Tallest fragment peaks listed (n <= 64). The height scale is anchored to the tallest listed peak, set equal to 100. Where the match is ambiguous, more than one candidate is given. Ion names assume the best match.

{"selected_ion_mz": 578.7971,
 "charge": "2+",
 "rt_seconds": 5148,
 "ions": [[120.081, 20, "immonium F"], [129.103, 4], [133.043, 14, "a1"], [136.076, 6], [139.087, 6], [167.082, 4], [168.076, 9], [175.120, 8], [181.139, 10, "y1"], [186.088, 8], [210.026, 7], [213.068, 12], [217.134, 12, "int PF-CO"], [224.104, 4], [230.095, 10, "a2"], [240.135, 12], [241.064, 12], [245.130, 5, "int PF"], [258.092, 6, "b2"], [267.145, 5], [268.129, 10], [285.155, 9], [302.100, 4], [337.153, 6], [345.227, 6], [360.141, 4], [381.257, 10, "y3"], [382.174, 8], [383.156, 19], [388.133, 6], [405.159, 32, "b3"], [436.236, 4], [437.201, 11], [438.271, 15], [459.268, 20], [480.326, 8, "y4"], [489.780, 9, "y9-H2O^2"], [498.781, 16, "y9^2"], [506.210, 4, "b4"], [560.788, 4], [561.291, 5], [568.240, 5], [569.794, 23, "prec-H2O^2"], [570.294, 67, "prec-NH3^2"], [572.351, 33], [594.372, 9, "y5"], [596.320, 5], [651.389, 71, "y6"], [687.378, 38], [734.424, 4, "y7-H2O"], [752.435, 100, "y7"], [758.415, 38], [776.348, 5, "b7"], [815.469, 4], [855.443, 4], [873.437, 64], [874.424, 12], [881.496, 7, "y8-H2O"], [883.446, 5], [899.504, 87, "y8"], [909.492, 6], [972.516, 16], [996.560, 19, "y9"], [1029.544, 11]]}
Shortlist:
1. C(+57.02)PFTGNVSIR(+6.02) (confidence 0.99)
Chemical formula: C43[13C]6H79N15O15S
Precursor error: -0.5 ppm
Matched intensity: 54%
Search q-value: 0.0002
Protein's organism: Homo sapiens

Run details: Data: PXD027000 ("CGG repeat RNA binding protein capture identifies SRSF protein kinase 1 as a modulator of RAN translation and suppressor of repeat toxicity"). The biological material was derived from Homo sapiens. Digestion: trypsin. MS2 spectra: HCD, acquired on Orbitrap Fusion.